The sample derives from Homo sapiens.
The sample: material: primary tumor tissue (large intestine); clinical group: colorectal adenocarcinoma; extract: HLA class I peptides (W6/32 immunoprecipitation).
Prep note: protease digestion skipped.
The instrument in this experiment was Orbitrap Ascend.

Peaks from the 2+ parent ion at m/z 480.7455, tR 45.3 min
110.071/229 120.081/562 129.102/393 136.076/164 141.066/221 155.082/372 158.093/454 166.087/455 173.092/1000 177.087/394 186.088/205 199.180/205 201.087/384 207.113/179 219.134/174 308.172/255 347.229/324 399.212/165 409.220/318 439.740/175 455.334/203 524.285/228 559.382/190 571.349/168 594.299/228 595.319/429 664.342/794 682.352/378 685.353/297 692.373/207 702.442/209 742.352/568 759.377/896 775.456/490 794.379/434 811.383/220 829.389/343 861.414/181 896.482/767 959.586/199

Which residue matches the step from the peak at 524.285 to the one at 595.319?
Measured gap 71.034 versus residue mass 71.037: a match to alanine (A).

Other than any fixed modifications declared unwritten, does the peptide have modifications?
Yes; oxidation on M8.

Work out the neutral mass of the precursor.
Applying (m/z − 1.00728) × 2 yields 959.476 Da.

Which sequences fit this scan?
{"VSSHIASM[Oxidation]L": "high, 99%"}

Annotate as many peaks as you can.
| m/z | ion |
|---|---|
| 110.071 | imm H |
| 524.285 | b5 |
| 595.319 | b6 |
| 664.342 | b7-H2O |
| 682.352 | b7 |
| 811.383 | b8-H2O |
| 829.389 | b8 |
| 861.414 | y8 |